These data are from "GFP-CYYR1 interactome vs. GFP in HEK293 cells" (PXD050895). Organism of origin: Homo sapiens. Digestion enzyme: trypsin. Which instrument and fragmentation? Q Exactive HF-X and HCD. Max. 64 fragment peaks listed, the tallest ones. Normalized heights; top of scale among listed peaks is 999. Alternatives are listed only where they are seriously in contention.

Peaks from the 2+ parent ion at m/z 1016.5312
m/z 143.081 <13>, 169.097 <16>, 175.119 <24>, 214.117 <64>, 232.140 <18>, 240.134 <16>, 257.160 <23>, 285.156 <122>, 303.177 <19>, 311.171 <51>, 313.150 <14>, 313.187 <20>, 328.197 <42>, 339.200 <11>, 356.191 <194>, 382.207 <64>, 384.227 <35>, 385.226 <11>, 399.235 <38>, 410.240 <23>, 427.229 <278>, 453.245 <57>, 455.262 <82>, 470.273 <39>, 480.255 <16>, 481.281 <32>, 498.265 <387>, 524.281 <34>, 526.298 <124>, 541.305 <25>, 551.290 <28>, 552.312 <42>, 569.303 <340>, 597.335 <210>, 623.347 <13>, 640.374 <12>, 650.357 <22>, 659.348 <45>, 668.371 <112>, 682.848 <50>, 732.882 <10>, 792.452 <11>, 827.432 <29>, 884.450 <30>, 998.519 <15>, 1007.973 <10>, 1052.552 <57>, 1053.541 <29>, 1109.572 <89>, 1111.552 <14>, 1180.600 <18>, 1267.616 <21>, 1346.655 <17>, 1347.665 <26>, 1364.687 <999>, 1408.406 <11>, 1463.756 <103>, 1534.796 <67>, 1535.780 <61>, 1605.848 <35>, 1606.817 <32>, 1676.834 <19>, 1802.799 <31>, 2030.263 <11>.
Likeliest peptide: AAAAAAAAVPSAGPAGPAPTSAAGR, 0.99
Explained intensity: 76%
Backbone bonds with an ion: 17 of 24
Taxon: Homo sapiens
Measured neutral mass: 2031.048 Da
Order not shown by the fragments: P10-S11, P14-A15, P17-A18, P19-A22
Ion assignments:
- b2, 143.08
- internal-PA, 169.10
- y1, 175.12
- b3, 214.12
- y2, 232.14
- a4, 257.16
- b4, 285.16
- y3, 303.18
- internal-PSAG, 313.15
- internal-AAAV, 313.19
- a5, 328.20
- internal-AAVP, 339.20
- b5, 356.19
- a6, 399.24
- b6, 427.23
- a7, 470.27
- b7-H2O, 480.26
- b7, 498.27
- a8, 541.31
- b8-H2O, 551.29
- b8, 569.30
- a9, 640.37
- b9-H2O, 650.36
- y7, 659.35
- b9, 668.37
- y16^2, 682.85
- y9, 827.43
- y10, 884.45
- y12, 1052.55
- y13, 1109.57
- y14, 1180.60
- y16-NH3, 1347.67
- y16, 1364.69
- y17, 1463.76
- y18, 1534.80
- y19, 1605.85